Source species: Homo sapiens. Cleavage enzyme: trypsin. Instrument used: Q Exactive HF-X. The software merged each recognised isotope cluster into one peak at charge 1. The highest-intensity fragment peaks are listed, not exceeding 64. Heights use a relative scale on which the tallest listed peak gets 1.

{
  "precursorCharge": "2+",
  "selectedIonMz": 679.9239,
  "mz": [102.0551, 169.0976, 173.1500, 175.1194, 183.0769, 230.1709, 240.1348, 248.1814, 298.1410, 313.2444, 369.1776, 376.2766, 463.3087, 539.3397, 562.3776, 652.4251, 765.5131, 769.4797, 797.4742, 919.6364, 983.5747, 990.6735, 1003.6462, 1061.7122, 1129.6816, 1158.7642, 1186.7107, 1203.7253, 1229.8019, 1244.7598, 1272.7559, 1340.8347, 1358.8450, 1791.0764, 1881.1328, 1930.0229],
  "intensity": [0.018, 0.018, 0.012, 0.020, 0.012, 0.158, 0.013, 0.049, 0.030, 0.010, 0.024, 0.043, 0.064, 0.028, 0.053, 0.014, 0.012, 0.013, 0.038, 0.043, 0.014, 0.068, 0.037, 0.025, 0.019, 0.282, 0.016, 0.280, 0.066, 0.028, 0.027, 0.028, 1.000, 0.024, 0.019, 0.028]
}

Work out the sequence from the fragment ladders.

For precursor m/z 679.9239 and charge 2+: neutral mass 1357.833 Da.

y ladder as read from the C-terminus, with water plus a proton (19.018) as the base:
y1 376.2766: +357.2588 = K(+229.16)
y2 463.3087: +87.0321 = S
y3 562.3776: +99.0689 = V
y4 919.6364: +357.2588 = K(+229.16)
y5 990.6735: +71.0371 = A
y6 1061.7122: +71.0387 = A
y7 1158.7642: +97.0520 = P
y8 1229.8019: +71.0377 = A
From the end of the y ladder to the whole peptide (MH+): 129.04 = tentatively E

b series, read from the N-terminus, starting from a proton (1.007):
b(n) 298.1410: +297.1337 = a stretch of undetermined residues
b(n) 369.1776: +71.0366 = A
b(n) 797.4742: +428.2966 = a mass that would fit A + K(+229.16)
b(n) 983.5747: +186.1005 = a mass that would fit S + V
The whole peptide (MH+ - H2O) lies 357.26 above the last b ion, matching K(+229.16)

Combined: <129.04>APAAK[TMT6plex]VSK[TMT6plex]. These steps give only the mass of each gap.

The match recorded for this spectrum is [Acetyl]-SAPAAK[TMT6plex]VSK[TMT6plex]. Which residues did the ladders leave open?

129.04 = [Acetyl]-S (calculated 129.043)
The whole peptide comes to 1357.833 Da, against 1357.833 measured.

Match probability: 99%
Fragment assignments: 376.2766 y1+ | 463.3087 y2+ | 562.3776 y3+ | 919.6364 y4+ | 990.6735 y5+ | 1061.7122 y6+ | 1158.7642 y7+ | 1229.8019 y8+ | 298.1410 b3+ | 369.1776 b4+ | 797.4742 b6+ | 983.5747 b8+ | 183.0769 b2-H2O+ | 102.0551 a1+ | 769.4797 a6+ | 1358.8450 p+ | 240.1348 internal APA | 230.1709 intact tag